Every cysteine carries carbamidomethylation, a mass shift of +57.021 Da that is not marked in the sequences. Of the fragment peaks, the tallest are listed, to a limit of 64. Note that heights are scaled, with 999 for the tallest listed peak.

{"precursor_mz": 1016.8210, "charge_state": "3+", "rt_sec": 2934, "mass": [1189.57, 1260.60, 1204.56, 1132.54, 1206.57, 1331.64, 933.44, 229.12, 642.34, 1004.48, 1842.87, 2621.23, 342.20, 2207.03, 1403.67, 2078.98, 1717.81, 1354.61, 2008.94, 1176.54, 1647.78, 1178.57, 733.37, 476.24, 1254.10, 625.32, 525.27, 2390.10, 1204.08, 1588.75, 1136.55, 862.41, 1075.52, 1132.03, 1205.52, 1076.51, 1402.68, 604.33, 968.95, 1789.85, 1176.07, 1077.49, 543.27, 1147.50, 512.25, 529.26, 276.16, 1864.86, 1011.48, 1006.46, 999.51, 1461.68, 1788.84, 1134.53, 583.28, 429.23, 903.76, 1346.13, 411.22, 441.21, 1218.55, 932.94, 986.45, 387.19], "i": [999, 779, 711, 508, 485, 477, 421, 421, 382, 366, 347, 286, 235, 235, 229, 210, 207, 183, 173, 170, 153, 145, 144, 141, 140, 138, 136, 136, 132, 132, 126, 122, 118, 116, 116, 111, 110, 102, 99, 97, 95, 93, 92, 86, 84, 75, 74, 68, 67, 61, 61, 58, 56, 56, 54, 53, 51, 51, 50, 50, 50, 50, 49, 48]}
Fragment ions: -
Top candidate: none found
Observed mass: 3047.441 Da

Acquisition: Sample origin: Sordaria macrospora. Recorded for this sample: strain: R19027 (wild type); genotype: wild type; genome: PRJNA391581; material: mycelium; time: 7 days; medium: BMM liquid medium; method: trypsin digestion, pH 8. Protease for the digest: trypsin.